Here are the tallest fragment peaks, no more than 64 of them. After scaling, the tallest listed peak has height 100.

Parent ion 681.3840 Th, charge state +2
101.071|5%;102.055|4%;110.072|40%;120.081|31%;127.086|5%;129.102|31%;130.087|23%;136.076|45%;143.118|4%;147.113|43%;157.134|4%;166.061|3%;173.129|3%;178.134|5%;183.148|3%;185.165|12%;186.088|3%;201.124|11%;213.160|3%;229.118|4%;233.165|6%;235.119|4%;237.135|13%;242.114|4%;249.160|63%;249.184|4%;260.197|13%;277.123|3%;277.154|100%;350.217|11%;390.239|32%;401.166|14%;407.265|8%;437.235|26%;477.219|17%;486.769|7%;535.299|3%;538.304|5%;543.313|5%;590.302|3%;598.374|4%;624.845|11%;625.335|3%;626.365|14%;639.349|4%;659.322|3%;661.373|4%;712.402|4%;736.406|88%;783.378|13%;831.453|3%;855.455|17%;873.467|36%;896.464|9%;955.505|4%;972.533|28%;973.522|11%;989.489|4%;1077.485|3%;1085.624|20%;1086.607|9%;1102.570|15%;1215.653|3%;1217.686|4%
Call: LYIVHPTMFIK
Confidence in the match: 0.99
Alternative assignments: none in contention
Error: -3.1 ppm
Matched intensity: 83%
Organism: Homo sapiens
Precursor neutral mass: 1360.753 Da
Peak identities:
277.154 b2+
736.406 y6+
249.160 a2+
136.076 immonium Y
147.113 y1+
110.072 immonium H
873.467 y7+
390.239 b3+
129.102 y1-H2O+
120.081 immonium F
972.533 y8+
437.235 y7++
130.087 y1-NH3+
1085.624 y9+
477.219 internal-PTMF
855.455 y7-H2O+
1102.570 b9+
626.365 b5+
237.135 internal-VH
260.197 y2+
185.165 internal-IV-CO
624.845 y10++
350.217 internal-IVH
407.265 y3+
486.769 y8++
543.313 y9++
538.304 y4+
955.505 b8+
235.119 internal-HP
639.349 y5+
598.374 a5+
213.160 internal-IV
590.302 internal-PTMFI
1215.653 b10+

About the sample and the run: The sample analysed here came from Homo sapiens. The sample: run type: fraction series; strain: Hep3B; material: cells; health: hepatocellular carcinoma; method: Q Exactive, data-dependent LC-MS/MS; fraction: fraction 20. Ions fragmented via HCD.